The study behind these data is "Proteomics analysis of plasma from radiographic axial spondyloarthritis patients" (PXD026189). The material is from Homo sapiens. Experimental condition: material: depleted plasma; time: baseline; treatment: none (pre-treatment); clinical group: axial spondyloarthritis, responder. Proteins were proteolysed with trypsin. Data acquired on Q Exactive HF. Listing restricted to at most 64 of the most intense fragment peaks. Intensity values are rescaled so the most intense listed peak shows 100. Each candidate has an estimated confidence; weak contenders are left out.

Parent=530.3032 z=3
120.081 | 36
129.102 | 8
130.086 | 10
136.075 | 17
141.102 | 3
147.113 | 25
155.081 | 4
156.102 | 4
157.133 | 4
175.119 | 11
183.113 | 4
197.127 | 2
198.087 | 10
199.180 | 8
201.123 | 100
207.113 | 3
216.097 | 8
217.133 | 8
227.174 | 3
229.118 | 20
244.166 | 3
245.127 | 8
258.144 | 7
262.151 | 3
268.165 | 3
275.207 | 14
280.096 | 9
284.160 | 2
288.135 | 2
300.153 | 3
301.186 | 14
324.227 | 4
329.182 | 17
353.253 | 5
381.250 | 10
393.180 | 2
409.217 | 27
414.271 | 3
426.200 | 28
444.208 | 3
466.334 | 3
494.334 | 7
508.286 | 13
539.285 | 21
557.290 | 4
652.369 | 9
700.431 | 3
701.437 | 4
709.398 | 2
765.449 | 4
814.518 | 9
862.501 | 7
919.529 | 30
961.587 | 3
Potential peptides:
- DIASGLIGPLIIC(triox)KK (85%)
- another sequence or form (15%)
Chemical formula: C70H125N17O22S
Mass error: -1.8 ppm
Explained intensity: 64%
Cleavages seen: 12 of 14
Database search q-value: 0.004
Organism: Homo sapiens
Precursor neutral mass: 1587.888 Da
Peaks accounted for:
120.081 | 36 "unassigned"
129.102 | 8 "y1-H2O"
130.086 | 10 "y1-NH3"
136.075 | 17 "unassigned"
141.102 | 3 "unassigned"
147.113 | 25 "y1"
155.081 | 4 "GP internal"
156.102 | 4 "unassigned"
157.133 | 4 "unassigned"
175.119 | 11 "unassigned"
183.113 | 4 "unassigned"
197.127 | 2 "unassigned"
198.087 | 10 "ASG-H2O internal"
199.180 | 8 "LI-CO internal"
201.123 | 100 "a2"
207.113 | 3 "unassigned"
216.097 | 8 "ASG internal"
217.133 | 8 "unassigned"
227.174 | 3 "LI internal"
229.118 | 20 "b2"
244.166 | 3 "unassigned"
245.127 | 8 "unassigned"
258.144 | 7 "SGL internal"
262.151 | 3 "unassigned"
268.165 | 3 "IGP internal"
275.207 | 14 "y2"
280.096 | 9 "C(triox)K internal"
284.160 | 2 "unassigned"
288.135 | 2 "unassigned"
300.153 | 3 "b3"
301.186 | 14 "unassigned"
324.227 | 4 "PLI internal"
329.182 | 17 "IASG internal"
353.253 | 5 "unassigned"
381.250 | 10 "LIGP internal"
393.180 | 2 "IC(triox)K internal"
409.217 | 27 "unassigned"
414.271 | 3 "unassigned"
426.200 | 28 "y3"
444.208 | 3 "b5"
466.334 | 3 "unassigned"
494.334 | 7 "unassigned"
508.286 | 13 "unassigned"
539.285 | 21 "y4"
557.290 | 4 "b6"
652.369 | 9 "y5"
700.431 | 3 "unassigned"
701.437 | 4 "unassigned"
709.398 | 2 "unassigned"
765.449 | 4 "y6"
814.518 | 9 "unassigned"
862.501 | 7 "y7"
919.529 | 30 "y8"
961.587 | 3 "unassigned"